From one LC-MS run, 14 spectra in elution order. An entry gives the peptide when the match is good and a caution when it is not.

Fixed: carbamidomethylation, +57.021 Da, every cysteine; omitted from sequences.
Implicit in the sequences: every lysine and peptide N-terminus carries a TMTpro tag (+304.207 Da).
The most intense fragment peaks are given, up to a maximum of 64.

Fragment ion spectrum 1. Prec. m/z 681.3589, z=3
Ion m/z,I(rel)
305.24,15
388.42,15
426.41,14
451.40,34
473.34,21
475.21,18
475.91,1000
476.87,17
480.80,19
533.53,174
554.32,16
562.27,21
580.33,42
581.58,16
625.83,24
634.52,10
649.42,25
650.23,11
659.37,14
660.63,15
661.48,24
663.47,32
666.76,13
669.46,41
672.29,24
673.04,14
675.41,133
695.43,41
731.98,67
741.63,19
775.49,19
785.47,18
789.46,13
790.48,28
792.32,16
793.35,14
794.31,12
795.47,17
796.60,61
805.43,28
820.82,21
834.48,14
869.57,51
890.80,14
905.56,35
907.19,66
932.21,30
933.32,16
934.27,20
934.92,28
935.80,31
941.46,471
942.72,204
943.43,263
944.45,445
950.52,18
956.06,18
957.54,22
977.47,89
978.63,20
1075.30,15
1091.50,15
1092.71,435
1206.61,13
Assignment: PASTNSDDVRDEK
Match probability: 99%
Monoisotopic mass: 2041.0573 Da; Explained intensity: 48%; Bond coverage: 8 of 12; Taxon: Homo sapiens
Interpreted peaks:
mz,ion
451.40,y1 +K
580.33,y2 +E
695.43,y3 +D
475.91,y5^2 +VR
533.53,y6^2 +D
820.82,y12^2
473.34,b2 +PA
661.48,b4 +ST
977.47,b7 +NSD
1092.71,b8 +D
731.98,b11^2 +VRD
796.60,b12^2 +E
675.41,precursor-H2O^3
978.63,b7 M+1

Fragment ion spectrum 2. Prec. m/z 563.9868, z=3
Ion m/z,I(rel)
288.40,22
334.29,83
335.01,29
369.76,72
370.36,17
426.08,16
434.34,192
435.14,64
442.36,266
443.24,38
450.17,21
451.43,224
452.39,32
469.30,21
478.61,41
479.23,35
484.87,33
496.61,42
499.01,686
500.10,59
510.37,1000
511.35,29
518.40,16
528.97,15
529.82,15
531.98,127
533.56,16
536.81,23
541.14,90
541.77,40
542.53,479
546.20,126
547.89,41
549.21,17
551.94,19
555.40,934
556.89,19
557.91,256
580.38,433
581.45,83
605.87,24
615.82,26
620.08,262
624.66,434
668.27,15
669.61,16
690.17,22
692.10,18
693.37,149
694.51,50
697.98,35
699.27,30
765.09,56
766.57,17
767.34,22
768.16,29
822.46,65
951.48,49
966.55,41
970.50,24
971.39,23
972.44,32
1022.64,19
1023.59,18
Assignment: HPQAEEIEK picked at isotope +1
Match probability: 99%
Monoisotopic mass: 1687.9390 Da; Explained intensity: 61%; Bond coverage: 7 of 8; Taxon: Homo sapiens
Interpreted peaks:
mz,ion
451.43,y1 +K
580.38,y2 +E
693.37,y3 +I
822.46,y4 +E
951.48,y5 +E
624.66,y8^2 +PQA
442.36,b1 +H
334.29,b3^2 +PQ
369.76,b4^2 +A
499.01,b6^2 +EE
555.40,b7^2 +I
620.08,b8^2 +E
546.20,b7-H2O^2
434.34,b5^2 or y1-NH3
557.91,precursor-H2O^3
443.24,b1 M+1
452.39,y1 M+1
581.45,y2 M+1
694.51,y3 M+1

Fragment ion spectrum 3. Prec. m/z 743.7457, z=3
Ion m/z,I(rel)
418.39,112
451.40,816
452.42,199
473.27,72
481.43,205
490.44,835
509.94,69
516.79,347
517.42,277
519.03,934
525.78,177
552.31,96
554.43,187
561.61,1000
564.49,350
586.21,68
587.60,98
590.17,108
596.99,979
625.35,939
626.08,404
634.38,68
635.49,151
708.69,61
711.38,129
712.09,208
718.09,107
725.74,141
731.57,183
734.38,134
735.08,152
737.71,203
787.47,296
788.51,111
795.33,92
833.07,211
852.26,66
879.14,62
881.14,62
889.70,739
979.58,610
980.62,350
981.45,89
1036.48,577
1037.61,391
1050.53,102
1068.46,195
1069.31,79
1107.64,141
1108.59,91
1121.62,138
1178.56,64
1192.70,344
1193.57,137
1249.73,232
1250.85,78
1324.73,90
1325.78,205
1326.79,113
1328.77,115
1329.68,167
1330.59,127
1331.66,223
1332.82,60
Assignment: VASGSTATAAAGPSCALK picked at isotope +1
Match probability: 99%
Monoisotopic mass: 2227.2128 Da; Explained intensity: 71%; Bond coverage: 7 of 17; Taxon: Homo sapiens
Interpreted peaks:
mz,ion
451.40,y1 +K
564.49,y2 +L
635.49,y3 +A
1036.48,y7
519.03,y7^2
1107.64,y8 +A
554.43,y8^2
1178.56,y9 +A
590.17,y9^2
711.38,y12^2 +ATA
1050.53,b9
525.78,b9^2
1121.62,b10 +A
561.61,b10^2
1192.70,b11 +A
596.99,b11^2
833.07,b16^2
889.70,b17^2 +L
516.79,b9-H2O^2
552.31,b10-H2O^2
1328.77,b13-H2O
708.69,b14-H2O^2
490.44,y6^2 or b8^2
625.35,y10^2 or b12^2
979.58,y6 or b8
1249.73,y10 or b12
737.71,precursor-H2O^3
452.42,y1 M+1
1037.61,y7 M+1
1108.59,y8 M+1
1193.57,b11 M+1

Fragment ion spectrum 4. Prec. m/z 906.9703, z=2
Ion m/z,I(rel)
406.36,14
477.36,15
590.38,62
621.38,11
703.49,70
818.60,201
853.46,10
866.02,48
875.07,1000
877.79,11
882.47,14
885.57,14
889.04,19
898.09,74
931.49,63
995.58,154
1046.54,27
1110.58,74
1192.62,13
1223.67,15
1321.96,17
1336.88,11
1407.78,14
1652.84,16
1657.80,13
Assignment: TALIN(deam)STGEEVAM(ox)R
Match probability: 99%
Monoisotopic mass: 1811.9260 Da; Explained intensity: 35%; Bond coverage: 6 of 13; Taxon: Homo sapiens
Interpreted peaks:
mz,ion
621.38,y5
995.58,y9
1110.58,y10 +N(deam)
406.36,b1 +T
477.36,b2 +A
590.38,b3 +L
703.49,b4 +I
818.60,b5 +N(deam)
1046.54,b8-NH3
898.09,precursor-H2O^2

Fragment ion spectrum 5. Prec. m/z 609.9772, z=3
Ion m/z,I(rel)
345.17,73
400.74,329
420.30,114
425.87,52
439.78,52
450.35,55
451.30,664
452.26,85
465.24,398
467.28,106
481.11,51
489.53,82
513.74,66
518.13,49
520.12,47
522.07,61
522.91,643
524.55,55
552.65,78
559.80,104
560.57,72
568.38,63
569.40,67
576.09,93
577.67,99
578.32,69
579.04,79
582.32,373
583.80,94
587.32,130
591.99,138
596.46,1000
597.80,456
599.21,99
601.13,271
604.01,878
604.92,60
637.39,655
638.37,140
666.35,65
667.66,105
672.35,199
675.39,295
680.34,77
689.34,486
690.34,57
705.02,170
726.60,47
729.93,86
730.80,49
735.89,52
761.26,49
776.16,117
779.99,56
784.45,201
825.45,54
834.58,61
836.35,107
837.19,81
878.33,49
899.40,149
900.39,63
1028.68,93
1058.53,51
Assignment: N(deam)DHQEDFWK
Match probability: 99%
Monoisotopic mass: 1826.9085 Da; Explained intensity: 60%; Bond coverage: 7 of 8; Taxon: Homo sapiens
Interpreted peaks:
mz,ion
451.30,y1 +K
637.39,y2 +W
784.45,y3 +F
899.40,y4 +D
450.35,y4^2
579.04,y6^2 +QE
705.02,y8^2 +DH
420.30,b1 +N(deam)
672.35,b3 +DH
400.74,b4^2 +Q
465.24,b5^2 +E
522.91,b6^2 +D
596.46,b7^2 +F
689.34,b8^2 +W
513.74,b6-H2O^2
587.32,b7-H2O^2
604.01,precursor-H2O^3
452.26,y1 M+1
638.37,y2 M+1
900.39,y4 M+1

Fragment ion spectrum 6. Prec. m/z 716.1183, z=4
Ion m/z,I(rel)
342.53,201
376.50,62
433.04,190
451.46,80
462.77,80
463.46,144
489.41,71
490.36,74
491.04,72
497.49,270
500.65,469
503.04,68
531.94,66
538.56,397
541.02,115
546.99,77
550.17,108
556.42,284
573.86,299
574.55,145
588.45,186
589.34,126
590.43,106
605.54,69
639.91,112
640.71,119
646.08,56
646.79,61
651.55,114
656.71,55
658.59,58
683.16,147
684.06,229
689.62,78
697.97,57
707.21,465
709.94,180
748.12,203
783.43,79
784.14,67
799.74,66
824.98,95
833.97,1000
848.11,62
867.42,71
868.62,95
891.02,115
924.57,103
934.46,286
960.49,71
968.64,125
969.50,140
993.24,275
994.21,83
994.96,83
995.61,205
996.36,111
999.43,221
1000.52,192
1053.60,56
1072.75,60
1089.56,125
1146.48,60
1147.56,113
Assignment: ALVEFESNPEETREPGSPPSVQR picked at isotope +2
Match probability: 45%
Could also be: ALVEFESN(deam)PEETREPGSPPSVQR picked at isotope +1, probability 10%
Deamidation and a 13C precursor both add about 1 Da.
Interpreted peaks, assuming the first:
mz,ion
683.16,y6
462.77,y9^2 +PGS
993.24,b6
968.64,b14^2
994.21,b6 M+1

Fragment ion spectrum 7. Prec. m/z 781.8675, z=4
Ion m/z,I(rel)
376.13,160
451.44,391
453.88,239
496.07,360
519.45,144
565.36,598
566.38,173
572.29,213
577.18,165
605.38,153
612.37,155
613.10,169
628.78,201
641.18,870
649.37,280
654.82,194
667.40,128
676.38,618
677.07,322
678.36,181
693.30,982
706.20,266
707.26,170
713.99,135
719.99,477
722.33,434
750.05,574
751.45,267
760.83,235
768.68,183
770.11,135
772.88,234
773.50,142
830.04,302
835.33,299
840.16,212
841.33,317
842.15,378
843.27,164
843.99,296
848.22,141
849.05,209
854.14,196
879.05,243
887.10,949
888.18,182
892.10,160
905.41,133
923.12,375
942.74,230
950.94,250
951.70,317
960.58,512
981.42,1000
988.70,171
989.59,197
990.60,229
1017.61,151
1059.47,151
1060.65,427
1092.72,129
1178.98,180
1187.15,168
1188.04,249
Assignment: QCLEDSDAGASNEYDSSPAAWNK picked at isotope +1
Match probability: 90%
Monoisotopic mass: 3122.4384 Da; Explained intensity: 28%; Bond coverage: 11 of 22; Taxon: Homo sapiens
Interpreted peaks:
mz,ion
451.44,y1 +K
565.36,y2 +N
751.45,y3 +W
990.60,y6 +PAA
496.07,y6^2
887.10,y13^2
950.94,y15^2 +GA
706.20,b3 +QCL
835.33,b4 +E
719.99,b11^2
841.33,b13^2 +NE
923.12,b14^2 +Y
1187.15,b20^2
678.36,a3
566.38,y2 M+1

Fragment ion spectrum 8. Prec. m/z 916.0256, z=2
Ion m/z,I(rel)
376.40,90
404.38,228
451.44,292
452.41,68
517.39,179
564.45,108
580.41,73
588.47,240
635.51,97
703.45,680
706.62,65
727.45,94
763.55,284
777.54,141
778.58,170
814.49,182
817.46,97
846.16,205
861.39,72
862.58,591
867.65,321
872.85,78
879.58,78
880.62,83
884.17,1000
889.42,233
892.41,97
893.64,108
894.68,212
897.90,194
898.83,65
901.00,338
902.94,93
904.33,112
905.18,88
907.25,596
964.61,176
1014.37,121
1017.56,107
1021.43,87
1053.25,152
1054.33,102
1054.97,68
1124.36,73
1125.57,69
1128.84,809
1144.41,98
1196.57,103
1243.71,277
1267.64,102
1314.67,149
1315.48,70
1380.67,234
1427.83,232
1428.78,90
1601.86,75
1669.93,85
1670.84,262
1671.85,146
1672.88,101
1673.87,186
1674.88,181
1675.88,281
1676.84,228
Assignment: VLAN(deam)NSLSFEK
Match probability: 98%
Monoisotopic mass: 1830.0384 Da; Explained intensity: 39%; Bond coverage: 9 of 10; Taxon: Homo sapiens
Interpreted peaks:
mz,ion
451.44,y1 +K
580.41,y2 +E
727.45,y3 +F
814.49,y4 +S
1128.84,y7 +NSL
1243.71,y8 +N(deam)
1314.67,y9 +A
1427.83,y10 +L
404.38,b1 +V
517.39,b2 +L
588.47,b3 +A
703.45,b4 +N(deam)
817.46,b5 +N
1017.56,b7 +SL
1380.67,b10 +SFE
376.40,a1
907.25,precursor-H2O^2
452.41,y1 M+1
1315.48,y9 M+1
1428.78,y10 M+1

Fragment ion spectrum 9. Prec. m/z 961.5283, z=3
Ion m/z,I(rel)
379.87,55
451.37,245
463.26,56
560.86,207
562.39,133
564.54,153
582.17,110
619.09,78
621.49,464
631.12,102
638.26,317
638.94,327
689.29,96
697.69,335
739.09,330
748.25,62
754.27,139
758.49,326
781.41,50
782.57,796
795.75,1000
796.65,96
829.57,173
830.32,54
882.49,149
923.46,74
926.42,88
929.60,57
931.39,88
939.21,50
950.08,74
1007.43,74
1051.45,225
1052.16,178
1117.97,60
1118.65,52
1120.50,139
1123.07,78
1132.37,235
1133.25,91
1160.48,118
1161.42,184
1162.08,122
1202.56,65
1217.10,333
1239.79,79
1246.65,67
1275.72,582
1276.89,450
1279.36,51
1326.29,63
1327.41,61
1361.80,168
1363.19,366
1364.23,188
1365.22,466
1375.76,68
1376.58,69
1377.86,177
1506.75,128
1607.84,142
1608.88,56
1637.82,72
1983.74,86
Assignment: TGVGYPQLSAVIECADSAHGLK picked at isotope +1
Match probability: 90%
Monoisotopic mass: 2880.5301 Da; Explained intensity: 29%; Bond coverage: 12 of 21; Taxon: Homo sapiens
Interpreted peaks:
mz,ion
451.37,y1 +K
564.54,y2 +L
621.49,y3 +G
758.49,y4 +H
379.87,y4^2
829.57,y5 +A
1132.37,y18^2
1160.48,y19^2 +G
463.26,b2 +TG
562.39,b3 +V
782.57,b5 +GY
560.86,b8^2 +PQL
1377.86,b11 +SAV
689.29,b11^2
926.42,b15^2

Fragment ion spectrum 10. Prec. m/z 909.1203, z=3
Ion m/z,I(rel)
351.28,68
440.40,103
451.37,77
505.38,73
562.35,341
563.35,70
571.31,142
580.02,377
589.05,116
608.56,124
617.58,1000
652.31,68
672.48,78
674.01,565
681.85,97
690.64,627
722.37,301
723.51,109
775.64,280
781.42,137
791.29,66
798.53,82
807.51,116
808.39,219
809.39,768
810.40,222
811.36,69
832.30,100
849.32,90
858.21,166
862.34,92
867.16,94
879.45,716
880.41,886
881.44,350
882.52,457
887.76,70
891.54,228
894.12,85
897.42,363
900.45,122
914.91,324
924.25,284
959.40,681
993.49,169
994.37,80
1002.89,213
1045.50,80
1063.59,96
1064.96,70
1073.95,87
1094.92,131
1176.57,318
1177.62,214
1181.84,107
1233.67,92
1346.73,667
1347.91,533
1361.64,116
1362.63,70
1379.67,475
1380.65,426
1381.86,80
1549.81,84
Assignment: DVAW(diox)APSIGLPTSTIASCSQDGR
Match probability: 85%
Monoisotopic mass: 2724.3349 Da; Explained intensity: 76%; Bond coverage: 11 of 22; Taxon: Homo sapiens
Interpreted peaks:
mz,ion
562.35,y5
722.37,y6 +C
809.39,y7 +S
880.41,y8 +A
993.49,y9 +I
1379.67,y13
690.64,y13^2
1549.81,y15 +GL
775.64,y15^2
832.30,y16^2 +I
924.25,y18^2 +PS
808.39,b4
879.45,b5 +A
440.40,b5^2
1063.59,b7 +PS
1176.57,b8 +I
589.05,b8^2
1233.67,b9 +G
617.58,b9^2
1346.73,b10 +L
674.01,b10^2
867.16,b14^2
1002.89,b17^2 +IAS
791.29,y7-H2O
862.34,y8-H2O
1361.64,y13-H2O
1045.50,b7-H2O
807.51,b13-H2O^2
858.21,b14-H2O^2
959.40,b16^2 or y19^2
563.35,y5 M+1
723.51,y6 M+1
810.40,y7 M+1
881.44,y8 M+1
994.37,y9 M+1
1177.62,b8 M+1
1347.91,b10 M+1
1380.65,y13 M+1

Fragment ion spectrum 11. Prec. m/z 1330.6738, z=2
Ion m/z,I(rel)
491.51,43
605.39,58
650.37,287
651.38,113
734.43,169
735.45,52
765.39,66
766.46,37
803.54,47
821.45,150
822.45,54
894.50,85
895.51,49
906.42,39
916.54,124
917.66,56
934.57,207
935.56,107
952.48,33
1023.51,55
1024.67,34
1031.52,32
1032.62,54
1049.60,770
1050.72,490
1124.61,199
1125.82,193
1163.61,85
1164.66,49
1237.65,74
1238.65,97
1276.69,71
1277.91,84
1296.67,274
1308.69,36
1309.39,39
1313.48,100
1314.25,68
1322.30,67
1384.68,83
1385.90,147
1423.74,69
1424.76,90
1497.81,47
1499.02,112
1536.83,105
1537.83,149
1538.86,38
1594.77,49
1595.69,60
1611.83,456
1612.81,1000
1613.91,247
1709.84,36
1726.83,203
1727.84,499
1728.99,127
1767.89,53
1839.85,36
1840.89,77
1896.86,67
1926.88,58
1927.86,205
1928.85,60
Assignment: SVNESLN(deam)NLFITEEDYQALR
Match probability: 99%
Monoisotopic mass: 2659.3302 Da; Explained intensity: 55%; Bond coverage: 14 of 19; Taxon: Homo sapiens
Interpreted peaks:
mz,ion
650.37,y5
765.39,y6 +D
894.50,y7 +E
1023.51,y8 +E
1124.61,y9 +T
1237.65,y10 +I
1384.68,y11 +F
1497.81,y12 +L
1611.83,y13 +N
1726.83,y14 +N(deam)
1839.85,y15 +L
1926.88,y16 +S
491.51,b2 +SV
605.39,b3 +N
734.43,b4 +E
821.45,b5 +S
934.57,b6 +L
1049.60,b7 +N(deam)
1163.61,b8 +N
1276.69,b9 +L
1423.74,b10 +F
1536.83,b11 +I
1594.77,y13-NH3
1709.84,y14-NH3
803.54,b5-H2O
916.54,b6-H2O
1031.52,b7-H2O
1032.62,b7-NH3
906.42,a6
651.38,y5 M+1
735.45,b4 M+1
766.46,y6 M+1
822.45,b5 M+1
895.51,y7 M+1
935.56,b6 M+1
1024.67,y8 M+1
1050.72,b7 M+1
1164.66,b8 M+1
1595.69,y13-NH3 M+1

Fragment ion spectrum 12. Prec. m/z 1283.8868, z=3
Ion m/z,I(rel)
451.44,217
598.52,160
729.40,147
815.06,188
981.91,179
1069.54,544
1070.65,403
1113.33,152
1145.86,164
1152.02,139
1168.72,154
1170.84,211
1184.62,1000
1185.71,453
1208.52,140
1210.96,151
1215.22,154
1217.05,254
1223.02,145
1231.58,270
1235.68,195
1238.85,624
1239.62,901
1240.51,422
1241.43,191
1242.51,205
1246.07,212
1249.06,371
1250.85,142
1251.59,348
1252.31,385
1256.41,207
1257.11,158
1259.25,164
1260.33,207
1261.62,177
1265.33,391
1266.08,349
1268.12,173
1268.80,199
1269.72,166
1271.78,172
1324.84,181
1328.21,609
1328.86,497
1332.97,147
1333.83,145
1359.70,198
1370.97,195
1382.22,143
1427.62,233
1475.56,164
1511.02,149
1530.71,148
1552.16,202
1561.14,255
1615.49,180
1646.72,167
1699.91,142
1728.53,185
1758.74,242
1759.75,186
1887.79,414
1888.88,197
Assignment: WEGGDSNSDDYDLESDMSNGWDPNEMFK picked at isotope +1
Match probability: 90%
Could also be: WEGGDSNSDDYDLESDMSN(deam)GWDPNEMFK, probability 5%
Deamidation and a 13C precursor both add about 1 Da.
Monoisotopic mass: 3847.6387 Da; Explained intensity: 30%; Bond coverage: 11 of 27; Taxon: Homo sapiens
Interpreted peaks, assuming the first:
mz,ion
451.44,y1 +K
598.52,y2 +F
729.40,y3 +M
1069.54,y6 +PNE
1184.62,y7 +D
1427.62,y9 +GW
815.06,y11^2 +SN
981.91,y14^2 +SDM
1615.49,y26^2
1530.71,b11
1758.74,b13 +DL
1887.79,b14 +E
1332.97,b21^2
1699.91,b27^2
1070.65,y6 M+1
1185.71,y7 M+1
1888.88,b14 M+1

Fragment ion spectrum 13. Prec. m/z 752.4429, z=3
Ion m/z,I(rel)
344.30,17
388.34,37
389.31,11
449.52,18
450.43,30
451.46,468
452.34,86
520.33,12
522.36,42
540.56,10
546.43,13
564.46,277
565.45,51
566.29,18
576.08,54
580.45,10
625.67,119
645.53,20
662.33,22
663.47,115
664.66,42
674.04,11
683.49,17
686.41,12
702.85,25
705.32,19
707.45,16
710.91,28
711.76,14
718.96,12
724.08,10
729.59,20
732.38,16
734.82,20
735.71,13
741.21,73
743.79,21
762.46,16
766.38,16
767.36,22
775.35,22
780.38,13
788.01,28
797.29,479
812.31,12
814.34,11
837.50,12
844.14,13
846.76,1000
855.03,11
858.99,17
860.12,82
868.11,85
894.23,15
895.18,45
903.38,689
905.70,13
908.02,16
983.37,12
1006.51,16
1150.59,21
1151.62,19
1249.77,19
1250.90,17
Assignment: IFQTLN(deam)GAVDEVVLK
Match probability: 85%
Monoisotopic mass: 2254.3070 Da; Explained intensity: 77%; Bond coverage: 6 of 14; Taxon: Homo sapiens
Interpreted peaks:
mz,ion
451.46,y1 +K
564.46,y2 +L
663.47,y3 +V
565.45,b2 +IF
1150.59,b8
576.08,b8^2
625.67,b9^2 +V
797.29,b12^2 +DEV
846.76,b13^2 +V
903.38,b14^2 +L
645.53,y3-H2O
788.01,b12-H2O^2
452.34,y1 M+1
566.29,b2 M+1
664.66,y3 M+1
1151.62,b8 M+1

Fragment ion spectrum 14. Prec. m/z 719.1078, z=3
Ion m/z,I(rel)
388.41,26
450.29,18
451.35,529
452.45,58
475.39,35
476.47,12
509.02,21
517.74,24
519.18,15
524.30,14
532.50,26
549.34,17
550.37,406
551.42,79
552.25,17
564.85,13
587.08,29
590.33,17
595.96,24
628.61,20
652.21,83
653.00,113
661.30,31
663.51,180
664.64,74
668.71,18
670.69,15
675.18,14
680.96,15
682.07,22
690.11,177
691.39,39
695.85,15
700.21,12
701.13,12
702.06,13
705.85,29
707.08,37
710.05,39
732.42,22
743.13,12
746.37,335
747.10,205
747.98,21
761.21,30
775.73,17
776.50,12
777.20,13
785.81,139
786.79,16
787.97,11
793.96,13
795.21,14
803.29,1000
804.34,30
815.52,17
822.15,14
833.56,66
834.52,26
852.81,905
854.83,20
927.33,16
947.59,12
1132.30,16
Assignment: GIPLDFSSSLGIIVK picked at isotope +1
Match probability: 99%
Monoisotopic mass: 2153.2957 Da; Explained intensity: 76%; Bond coverage: 6 of 14; Taxon: Homo sapiens
Interpreted peaks:
mz,ion
451.35,y1 +K
550.37,y2 +V
663.51,y3 +I
833.56,y5 +GI
475.39,b2 +GI
661.30,b10^2
690.11,b11^2 +G
746.37,b12^2 +I
803.29,b13^2 +I
852.81,b14^2 +V
532.50,y2-H2O
652.21,b10-H2O^2
452.45,y1 M+1
476.47,b2 M+1
551.42,y2 M+1
664.64,y3 M+1
834.52,y5 M+1

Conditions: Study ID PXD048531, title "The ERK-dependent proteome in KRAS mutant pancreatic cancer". The sample material stems from Homo sapiens. Conditions of this sample: material: cultured cells; health: pancreatic ductal adenocarcinoma (KRAS mutant); extract: total peptides (global proteome); multiplexed conditions: SCH772984 1 uM vs vehicle (DMSO), 1 h and 24 h; fraction: 8. Cleavage enzyme: trypsin. MS/MS on Orbitrap Fusion Lumos, fragmentation by CID. The fragment scans are low resolution (about ±0.5 m/z).